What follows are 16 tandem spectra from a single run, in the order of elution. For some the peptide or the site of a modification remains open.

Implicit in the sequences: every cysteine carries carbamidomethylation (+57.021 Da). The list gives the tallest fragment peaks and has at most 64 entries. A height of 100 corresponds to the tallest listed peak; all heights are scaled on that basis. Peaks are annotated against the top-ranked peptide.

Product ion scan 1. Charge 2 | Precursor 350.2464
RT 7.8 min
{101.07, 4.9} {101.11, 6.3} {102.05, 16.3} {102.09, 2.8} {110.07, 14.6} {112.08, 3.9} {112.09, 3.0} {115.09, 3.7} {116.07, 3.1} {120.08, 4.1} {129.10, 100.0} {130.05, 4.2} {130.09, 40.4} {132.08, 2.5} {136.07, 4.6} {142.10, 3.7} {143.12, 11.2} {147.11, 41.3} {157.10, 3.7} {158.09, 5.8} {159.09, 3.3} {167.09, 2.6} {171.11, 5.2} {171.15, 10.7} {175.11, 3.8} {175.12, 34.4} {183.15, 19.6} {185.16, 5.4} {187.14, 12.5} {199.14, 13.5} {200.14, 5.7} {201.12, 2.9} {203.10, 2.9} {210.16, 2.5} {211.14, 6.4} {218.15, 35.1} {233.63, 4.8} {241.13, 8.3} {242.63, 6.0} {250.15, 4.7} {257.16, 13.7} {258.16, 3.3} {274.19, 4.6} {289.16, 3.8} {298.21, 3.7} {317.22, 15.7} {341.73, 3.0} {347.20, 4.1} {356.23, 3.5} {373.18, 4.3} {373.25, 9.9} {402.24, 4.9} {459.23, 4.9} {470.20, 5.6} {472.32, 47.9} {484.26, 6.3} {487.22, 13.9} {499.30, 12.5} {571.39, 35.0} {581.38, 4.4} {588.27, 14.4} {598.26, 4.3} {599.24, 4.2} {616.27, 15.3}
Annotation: no assignments
Likeliest peptide: not identified
Precursor neutral mass: 698.478 Da

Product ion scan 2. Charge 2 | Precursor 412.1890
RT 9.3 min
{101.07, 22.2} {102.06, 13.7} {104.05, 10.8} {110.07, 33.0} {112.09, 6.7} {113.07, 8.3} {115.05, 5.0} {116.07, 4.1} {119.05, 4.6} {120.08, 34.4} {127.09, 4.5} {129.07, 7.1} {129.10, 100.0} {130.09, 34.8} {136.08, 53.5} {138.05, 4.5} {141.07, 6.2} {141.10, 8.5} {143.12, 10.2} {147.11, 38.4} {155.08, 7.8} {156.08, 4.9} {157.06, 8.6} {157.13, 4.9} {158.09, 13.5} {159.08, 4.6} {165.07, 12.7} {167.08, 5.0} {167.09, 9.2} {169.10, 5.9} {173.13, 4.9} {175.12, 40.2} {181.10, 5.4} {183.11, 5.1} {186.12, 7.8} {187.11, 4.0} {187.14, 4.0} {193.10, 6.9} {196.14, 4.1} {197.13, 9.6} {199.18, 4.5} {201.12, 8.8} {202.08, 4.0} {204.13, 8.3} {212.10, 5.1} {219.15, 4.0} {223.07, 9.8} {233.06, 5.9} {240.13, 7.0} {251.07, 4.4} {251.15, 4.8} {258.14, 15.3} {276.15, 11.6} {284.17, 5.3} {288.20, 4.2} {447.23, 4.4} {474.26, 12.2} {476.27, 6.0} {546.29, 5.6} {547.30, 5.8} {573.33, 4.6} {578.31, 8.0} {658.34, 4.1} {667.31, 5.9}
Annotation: no assignments
Likeliest peptide: none found
Precursor neutral mass: 822.363 Da

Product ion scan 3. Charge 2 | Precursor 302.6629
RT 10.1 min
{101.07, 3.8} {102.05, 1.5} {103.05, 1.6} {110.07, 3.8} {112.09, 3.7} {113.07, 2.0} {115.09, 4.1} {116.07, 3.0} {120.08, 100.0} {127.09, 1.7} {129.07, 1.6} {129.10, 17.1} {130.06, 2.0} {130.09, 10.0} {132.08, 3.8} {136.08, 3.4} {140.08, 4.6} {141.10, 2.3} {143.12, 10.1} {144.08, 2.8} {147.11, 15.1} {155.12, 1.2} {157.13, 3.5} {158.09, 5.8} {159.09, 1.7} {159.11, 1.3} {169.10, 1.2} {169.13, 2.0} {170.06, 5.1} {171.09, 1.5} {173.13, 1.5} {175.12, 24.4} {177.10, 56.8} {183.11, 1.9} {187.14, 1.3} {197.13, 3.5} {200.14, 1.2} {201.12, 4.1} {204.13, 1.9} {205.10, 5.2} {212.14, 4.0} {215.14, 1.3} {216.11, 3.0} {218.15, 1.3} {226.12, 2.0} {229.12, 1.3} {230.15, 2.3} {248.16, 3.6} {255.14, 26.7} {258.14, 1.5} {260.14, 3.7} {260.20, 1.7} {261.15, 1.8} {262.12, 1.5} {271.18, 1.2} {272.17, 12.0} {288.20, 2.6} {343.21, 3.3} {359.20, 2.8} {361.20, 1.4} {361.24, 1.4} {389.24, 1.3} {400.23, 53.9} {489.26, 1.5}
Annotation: no assignments
Likeliest peptide: not identified
Precursor neutral mass: 603.311 Da

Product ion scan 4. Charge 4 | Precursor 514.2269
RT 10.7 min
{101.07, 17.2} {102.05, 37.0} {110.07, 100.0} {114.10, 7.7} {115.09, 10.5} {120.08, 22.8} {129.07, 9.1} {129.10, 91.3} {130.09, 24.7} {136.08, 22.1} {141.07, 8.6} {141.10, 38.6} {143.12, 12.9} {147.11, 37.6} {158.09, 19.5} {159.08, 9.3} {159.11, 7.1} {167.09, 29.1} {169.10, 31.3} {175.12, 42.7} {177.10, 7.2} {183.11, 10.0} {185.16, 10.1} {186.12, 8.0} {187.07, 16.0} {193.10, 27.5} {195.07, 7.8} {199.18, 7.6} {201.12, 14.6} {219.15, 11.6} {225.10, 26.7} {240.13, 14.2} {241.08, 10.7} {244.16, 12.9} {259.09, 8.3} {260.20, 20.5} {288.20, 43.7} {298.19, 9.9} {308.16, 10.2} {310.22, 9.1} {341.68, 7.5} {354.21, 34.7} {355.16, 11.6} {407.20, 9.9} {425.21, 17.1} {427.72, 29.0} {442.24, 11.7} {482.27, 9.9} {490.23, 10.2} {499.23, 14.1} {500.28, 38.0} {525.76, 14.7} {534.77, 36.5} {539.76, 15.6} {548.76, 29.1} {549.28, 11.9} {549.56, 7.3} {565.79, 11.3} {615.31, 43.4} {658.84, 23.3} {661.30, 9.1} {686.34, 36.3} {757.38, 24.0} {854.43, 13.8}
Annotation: no assignments
Likeliest peptide: no confident match
Precursor neutral mass: 2052.878 Da

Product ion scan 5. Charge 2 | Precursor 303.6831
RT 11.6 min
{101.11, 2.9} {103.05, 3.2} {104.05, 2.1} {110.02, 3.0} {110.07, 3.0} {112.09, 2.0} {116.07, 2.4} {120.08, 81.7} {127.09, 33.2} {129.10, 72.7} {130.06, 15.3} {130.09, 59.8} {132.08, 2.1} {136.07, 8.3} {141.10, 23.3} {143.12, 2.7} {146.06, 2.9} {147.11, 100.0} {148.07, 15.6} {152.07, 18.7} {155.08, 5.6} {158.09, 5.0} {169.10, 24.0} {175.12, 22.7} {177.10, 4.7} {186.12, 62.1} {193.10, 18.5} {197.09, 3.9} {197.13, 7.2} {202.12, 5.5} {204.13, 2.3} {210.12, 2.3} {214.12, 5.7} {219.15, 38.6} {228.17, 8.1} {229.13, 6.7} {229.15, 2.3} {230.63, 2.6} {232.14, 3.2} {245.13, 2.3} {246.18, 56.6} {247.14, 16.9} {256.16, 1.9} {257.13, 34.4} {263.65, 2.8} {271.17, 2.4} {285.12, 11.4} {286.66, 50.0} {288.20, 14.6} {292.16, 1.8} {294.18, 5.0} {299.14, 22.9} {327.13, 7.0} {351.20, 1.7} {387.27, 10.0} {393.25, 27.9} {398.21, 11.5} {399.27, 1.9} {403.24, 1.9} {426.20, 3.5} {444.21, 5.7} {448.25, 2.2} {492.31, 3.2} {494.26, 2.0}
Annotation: no assignments
Likeliest peptide: not identified
Precursor neutral mass: 605.352 Da

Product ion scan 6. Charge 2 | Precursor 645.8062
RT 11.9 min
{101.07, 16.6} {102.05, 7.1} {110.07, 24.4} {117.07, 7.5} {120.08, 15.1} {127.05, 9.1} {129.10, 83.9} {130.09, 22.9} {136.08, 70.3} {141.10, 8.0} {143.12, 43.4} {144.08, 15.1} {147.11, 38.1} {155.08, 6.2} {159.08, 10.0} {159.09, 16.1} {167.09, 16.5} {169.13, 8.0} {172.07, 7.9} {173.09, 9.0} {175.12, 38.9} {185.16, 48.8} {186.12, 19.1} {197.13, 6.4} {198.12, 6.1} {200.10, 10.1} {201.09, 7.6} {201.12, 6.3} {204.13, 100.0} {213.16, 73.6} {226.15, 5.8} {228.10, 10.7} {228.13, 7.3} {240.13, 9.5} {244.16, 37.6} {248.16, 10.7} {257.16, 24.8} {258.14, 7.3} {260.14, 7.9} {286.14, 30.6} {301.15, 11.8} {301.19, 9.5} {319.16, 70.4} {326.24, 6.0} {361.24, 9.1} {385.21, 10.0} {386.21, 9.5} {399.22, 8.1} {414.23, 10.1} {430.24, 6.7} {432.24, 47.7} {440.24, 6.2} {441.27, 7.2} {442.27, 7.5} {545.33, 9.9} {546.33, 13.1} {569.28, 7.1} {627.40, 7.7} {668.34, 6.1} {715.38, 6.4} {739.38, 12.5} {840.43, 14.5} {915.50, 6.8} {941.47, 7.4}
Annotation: no assignments
Likeliest peptide: unknown
Precursor neutral mass: 1289.598 Da

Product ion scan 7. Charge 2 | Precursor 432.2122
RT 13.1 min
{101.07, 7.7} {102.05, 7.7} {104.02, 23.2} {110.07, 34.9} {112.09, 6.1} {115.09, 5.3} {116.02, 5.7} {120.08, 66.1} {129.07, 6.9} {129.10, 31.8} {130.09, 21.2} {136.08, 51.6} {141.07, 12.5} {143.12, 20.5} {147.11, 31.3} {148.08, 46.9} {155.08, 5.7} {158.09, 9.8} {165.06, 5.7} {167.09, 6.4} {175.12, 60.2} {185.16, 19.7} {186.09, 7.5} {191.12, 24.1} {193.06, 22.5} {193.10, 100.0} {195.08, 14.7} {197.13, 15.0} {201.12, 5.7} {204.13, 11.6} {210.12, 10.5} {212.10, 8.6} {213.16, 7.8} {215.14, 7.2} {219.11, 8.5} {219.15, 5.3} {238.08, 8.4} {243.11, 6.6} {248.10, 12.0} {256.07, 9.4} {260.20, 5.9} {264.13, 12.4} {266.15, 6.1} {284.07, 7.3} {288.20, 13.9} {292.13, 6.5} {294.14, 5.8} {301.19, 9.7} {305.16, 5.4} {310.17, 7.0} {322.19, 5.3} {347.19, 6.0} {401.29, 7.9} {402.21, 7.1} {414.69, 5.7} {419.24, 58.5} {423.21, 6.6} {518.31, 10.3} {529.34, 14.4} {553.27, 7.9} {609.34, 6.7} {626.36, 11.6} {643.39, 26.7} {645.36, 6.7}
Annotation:
y1 +K: 147.11
y2 +G: 204.13
b2 +QG: 186.09
b3 +G: 243.11
y1-18: 129.10
y1-17: 130.09
a1: 101.07
a2: 158.09
precursor-18^2+: 423.21
Likeliest peptide: QGGQSTTGK (very weak, 35%)
Precursor neutral mass: 862.410 Da

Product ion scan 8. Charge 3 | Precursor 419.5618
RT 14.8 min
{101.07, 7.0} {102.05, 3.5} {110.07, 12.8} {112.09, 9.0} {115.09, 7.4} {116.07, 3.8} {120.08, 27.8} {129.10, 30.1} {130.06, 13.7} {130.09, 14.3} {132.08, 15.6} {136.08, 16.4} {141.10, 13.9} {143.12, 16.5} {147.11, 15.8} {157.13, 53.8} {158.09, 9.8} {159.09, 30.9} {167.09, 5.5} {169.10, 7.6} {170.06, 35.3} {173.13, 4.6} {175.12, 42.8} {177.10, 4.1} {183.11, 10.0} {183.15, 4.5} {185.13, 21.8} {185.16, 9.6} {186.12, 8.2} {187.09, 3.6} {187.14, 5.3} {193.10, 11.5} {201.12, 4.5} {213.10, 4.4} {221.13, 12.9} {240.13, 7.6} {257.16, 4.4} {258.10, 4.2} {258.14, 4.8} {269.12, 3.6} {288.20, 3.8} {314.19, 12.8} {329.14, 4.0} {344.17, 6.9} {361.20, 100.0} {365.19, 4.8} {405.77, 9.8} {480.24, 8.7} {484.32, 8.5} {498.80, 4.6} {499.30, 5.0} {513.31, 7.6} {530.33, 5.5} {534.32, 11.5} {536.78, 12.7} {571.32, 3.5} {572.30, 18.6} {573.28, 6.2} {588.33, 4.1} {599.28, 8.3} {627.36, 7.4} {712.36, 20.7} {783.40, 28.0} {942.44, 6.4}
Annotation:
y1 +R: 175.12
y2 +W: 361.20
y4 +PD: 573.28
y5^2+ +R: 365.19
y7^2+ +TE: 480.24
y8^2+ +I: 536.78
y9^2+ +A: 572.30
b2 +IA: 185.13
y1-17: 158.09
y2-17: 344.17
y5-17: 712.36
y7-17: 942.44
a2: 157.13
E immonium: 102.05
R-17 immonium: 112.09
W immonium: 159.09
Likeliest peptide: IAITERPDWR (very strong, 99%)
Backbone bonds with an ion: 7 of 9
Precursor neutral mass: 1255.664 Da

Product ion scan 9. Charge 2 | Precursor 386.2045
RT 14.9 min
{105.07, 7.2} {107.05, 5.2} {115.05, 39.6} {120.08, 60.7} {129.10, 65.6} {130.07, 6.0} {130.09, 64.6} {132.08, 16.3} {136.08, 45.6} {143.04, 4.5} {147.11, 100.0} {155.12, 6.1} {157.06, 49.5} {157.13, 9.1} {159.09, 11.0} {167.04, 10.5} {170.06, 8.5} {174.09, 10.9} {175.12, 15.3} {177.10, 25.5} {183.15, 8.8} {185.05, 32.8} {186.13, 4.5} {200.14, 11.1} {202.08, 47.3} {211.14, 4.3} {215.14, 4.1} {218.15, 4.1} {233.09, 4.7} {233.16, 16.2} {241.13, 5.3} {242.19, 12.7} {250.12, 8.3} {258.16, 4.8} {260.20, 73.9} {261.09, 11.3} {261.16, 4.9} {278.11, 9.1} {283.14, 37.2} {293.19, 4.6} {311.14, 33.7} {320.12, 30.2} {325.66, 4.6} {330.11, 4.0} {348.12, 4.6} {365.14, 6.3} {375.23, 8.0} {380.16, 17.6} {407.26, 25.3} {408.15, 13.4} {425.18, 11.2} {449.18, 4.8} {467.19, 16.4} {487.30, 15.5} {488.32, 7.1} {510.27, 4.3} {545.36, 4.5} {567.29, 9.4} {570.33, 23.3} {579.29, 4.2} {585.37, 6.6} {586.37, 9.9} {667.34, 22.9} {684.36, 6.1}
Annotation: no assignments
Likeliest peptide: none found
Precursor neutral mass: 770.394 Da

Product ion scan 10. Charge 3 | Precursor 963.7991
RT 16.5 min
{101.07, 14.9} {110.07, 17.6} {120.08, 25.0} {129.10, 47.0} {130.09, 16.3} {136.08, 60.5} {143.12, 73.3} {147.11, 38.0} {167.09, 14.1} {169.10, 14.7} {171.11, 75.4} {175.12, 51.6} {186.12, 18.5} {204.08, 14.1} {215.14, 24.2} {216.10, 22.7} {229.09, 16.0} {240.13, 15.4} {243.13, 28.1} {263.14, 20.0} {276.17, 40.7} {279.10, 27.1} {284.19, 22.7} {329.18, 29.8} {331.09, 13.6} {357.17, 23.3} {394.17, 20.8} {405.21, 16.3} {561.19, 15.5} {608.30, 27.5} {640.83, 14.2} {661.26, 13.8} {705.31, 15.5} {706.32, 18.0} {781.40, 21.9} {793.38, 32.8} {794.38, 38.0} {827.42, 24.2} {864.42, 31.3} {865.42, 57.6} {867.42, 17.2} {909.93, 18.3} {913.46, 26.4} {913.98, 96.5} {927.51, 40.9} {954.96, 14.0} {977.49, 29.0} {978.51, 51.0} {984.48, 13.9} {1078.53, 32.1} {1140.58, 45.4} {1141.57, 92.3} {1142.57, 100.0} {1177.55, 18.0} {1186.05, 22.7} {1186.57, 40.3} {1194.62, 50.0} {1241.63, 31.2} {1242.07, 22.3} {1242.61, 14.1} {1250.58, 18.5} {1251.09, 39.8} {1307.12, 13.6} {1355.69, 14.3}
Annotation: no assignments
Likeliest peptide: not identified
Precursor neutral mass: 2888.375 Da

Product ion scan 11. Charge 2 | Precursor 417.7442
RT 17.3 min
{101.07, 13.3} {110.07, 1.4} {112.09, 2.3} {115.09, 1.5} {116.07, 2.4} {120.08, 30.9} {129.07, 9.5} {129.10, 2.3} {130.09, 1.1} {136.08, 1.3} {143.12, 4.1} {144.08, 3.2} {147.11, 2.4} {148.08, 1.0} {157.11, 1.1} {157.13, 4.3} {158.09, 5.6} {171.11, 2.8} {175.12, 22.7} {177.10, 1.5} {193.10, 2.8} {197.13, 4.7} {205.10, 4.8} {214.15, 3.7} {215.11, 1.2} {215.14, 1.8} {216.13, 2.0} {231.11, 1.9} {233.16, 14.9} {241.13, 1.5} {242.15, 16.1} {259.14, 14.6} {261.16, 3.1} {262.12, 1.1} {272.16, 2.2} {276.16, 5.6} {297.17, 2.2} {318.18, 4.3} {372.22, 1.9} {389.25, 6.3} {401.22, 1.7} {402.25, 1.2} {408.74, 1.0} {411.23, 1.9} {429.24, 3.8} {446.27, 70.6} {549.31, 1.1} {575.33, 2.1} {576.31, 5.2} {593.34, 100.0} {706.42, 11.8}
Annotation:
y1 +R: 175.12
y2 +T: 276.16
y3 +L: 389.25
y4 +G: 446.27
y5 +F: 593.34
y5^2+: 297.17
y6 +I: 706.42
b2 +GA: 129.07
b3 +I: 242.15
y1-18: 157.11
y1-17: 158.09
y2-17: 259.14
y3-17: 372.22
y4-17: 429.24
y5-18: 575.33
y5-17: 576.31
a2: 101.07
a3: 214.15
precursor-18^2+: 408.74
internal GL-28: 143.12
internal GL: 171.11
internal FG-28: 177.10
internal LT-18: 197.13
internal FG: 205.10
internal LT: 215.14
internal IF-28: 233.16
internal IF: 261.16
internal GLT: 272.16
internal IFG: 318.18
R-17 immonium: 112.09
F immonium: 120.08
Likeliest peptide: GAIFGLTR (moderate, 65%) / GALFGLTR (very weak, 30%)
I/L variants: identical fragment masses.
Precursor neutral mass: 833.474 Da

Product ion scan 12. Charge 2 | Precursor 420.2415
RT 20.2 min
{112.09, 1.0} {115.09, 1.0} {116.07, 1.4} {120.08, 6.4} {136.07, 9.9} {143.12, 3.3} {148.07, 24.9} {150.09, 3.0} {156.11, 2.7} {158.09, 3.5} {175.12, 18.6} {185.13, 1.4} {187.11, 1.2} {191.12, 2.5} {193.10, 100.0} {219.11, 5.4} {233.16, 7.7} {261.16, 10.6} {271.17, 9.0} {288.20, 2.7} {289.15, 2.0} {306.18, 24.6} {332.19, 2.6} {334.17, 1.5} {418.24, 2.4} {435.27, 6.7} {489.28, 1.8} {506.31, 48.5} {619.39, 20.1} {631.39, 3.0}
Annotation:
y1 +R: 175.12
y2 +L: 288.20
y3 +F: 435.27
y4 +A: 506.31
b3 +VAY: 334.17
y1-17: 158.09
y2-17: 271.17
y3-17: 418.24
y4-17: 489.28
a2: 143.12
a3: 306.18
internal AF-28: 191.12
internal AF: 219.11
internal FL-28: 233.16
internal FL: 261.16
internal AFL: 332.19
R-17 immonium: 112.09
F immonium: 120.08
Y immonium: 136.07
Likeliest peptide: VAYAFLR (moderate, 70%)
Precursor neutral mass: 838.468 Da

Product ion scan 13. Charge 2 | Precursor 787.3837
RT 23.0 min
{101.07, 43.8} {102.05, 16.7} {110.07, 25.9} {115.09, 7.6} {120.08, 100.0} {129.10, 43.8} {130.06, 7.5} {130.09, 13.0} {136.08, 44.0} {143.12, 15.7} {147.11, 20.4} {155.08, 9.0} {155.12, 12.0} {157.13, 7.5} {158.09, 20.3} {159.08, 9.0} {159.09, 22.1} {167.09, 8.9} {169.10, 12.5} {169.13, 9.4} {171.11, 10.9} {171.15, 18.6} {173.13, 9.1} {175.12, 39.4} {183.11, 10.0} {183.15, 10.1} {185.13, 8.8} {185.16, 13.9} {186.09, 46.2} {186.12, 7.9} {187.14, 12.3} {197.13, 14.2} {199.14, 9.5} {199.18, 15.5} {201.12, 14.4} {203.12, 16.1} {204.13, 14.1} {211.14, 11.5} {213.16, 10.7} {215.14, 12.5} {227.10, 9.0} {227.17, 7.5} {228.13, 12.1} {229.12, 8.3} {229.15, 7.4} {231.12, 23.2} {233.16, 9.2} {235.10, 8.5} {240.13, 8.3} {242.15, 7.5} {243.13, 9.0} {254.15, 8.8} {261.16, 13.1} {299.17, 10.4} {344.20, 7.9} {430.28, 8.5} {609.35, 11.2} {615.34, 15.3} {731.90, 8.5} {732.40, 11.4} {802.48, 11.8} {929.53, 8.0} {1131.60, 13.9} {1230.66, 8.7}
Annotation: no assignments
Likeliest peptide: not identified
Precursor neutral mass: 1572.753 Da

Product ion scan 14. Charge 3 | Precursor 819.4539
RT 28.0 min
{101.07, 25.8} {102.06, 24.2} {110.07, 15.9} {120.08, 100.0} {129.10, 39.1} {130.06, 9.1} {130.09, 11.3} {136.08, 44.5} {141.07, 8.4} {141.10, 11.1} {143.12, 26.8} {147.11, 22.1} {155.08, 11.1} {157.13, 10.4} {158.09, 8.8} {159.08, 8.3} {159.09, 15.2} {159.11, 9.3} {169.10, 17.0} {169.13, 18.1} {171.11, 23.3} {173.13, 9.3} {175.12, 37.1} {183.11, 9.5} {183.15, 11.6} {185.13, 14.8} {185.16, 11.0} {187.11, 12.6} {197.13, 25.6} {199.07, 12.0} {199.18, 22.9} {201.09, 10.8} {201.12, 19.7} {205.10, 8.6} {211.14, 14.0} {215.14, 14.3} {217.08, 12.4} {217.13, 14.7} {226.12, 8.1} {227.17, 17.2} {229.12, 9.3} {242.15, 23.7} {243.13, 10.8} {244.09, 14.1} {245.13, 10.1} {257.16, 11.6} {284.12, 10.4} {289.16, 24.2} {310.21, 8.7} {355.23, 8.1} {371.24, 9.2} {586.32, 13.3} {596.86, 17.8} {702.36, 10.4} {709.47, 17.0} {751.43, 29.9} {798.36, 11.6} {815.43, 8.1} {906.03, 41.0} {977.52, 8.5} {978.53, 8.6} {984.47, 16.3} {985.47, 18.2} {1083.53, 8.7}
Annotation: no assignments
Likeliest peptide: unidentified
Precursor neutral mass: 2455.340 Da

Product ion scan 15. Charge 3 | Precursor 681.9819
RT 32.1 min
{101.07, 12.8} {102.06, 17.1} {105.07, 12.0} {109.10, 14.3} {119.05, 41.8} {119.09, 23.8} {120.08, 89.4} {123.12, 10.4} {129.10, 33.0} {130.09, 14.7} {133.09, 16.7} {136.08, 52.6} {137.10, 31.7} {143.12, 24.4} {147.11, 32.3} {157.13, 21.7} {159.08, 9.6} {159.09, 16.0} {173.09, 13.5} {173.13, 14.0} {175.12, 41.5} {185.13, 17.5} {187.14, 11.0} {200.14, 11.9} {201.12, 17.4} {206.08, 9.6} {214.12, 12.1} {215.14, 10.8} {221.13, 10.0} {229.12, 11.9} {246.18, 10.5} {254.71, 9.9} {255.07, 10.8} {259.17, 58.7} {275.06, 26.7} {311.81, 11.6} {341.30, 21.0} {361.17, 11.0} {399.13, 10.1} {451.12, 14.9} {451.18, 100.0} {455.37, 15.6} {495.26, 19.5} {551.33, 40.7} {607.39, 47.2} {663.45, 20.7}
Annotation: no assignments
Likeliest peptide: no reliable match
Precursor neutral mass: 2042.924 Da

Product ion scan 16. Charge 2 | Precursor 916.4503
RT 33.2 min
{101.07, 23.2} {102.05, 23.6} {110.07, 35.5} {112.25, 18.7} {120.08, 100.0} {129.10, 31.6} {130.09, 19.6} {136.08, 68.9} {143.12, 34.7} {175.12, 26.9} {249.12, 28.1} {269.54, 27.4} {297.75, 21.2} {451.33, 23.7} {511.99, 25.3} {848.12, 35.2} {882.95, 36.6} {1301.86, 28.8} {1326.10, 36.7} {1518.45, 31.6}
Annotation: no assignments
Likeliest peptide: no reliable match
Precursor neutral mass: 1830.886 Da

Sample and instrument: For digestion, trypsin was used. MS instrument: Q Exactive HF | fragmentation: HCD.